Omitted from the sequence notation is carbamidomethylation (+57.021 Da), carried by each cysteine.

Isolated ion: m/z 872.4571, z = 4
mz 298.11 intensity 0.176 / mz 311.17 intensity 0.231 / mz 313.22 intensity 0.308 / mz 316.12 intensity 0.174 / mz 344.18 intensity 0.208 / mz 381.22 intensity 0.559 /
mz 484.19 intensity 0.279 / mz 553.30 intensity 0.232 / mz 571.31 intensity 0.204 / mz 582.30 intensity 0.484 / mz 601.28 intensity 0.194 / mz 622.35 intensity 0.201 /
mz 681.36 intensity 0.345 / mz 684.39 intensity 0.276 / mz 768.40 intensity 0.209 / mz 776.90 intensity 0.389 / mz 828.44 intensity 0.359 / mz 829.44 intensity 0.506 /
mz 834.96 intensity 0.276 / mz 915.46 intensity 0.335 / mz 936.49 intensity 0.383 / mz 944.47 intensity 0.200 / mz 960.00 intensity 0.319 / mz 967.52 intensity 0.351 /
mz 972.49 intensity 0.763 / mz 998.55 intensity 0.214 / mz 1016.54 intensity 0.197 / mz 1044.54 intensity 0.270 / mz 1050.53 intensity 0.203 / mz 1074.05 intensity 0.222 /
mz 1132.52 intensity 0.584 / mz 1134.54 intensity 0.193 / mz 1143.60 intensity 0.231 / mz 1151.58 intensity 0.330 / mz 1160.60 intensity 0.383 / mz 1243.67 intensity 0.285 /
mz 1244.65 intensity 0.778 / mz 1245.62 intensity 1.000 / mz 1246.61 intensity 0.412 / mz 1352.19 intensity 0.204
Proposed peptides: {"LGGLTELVTNPAGTENRPLPPILCGSFVSNPHK as its M+1 isotope": 0.55, "LGGLTELVTN[Deamidated]PAGTENRPLPPILCGSFVSNPHK": 0.25, "something else": 0.20}
Neutral mass: 3485.799 Da (M+1 peak)
Assignments for the leading candidate:
  344.18 internal-LTE
  381.22 y3
  553.30 b6-H2O
  571.31 b6
  582.30 y5
  681.36 y6
  684.39 b7
  768.40 y14-NH3²⁺
  776.90 y14²⁺
  828.44 y7
  829.44 y7 isotope
  915.46 y8
  967.52 b19²⁺
  972.49 y9
  998.55 b10
  1132.52 y10
  1151.58 y21-H2O²⁺
  1160.60 y21²⁺
  1244.65 y23²⁺
  1245.62 y11
  1352.19 y25²⁺

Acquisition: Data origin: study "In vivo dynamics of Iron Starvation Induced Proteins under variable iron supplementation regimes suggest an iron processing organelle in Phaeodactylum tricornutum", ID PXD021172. Biological source: Phaeodactylum tricornutum. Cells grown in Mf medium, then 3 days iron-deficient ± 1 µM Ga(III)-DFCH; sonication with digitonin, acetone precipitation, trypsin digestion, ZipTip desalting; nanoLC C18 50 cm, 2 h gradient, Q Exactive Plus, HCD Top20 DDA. Conditions of this sample: material: cells. Protease: trypsin. Instrument: Q Exactive Plus.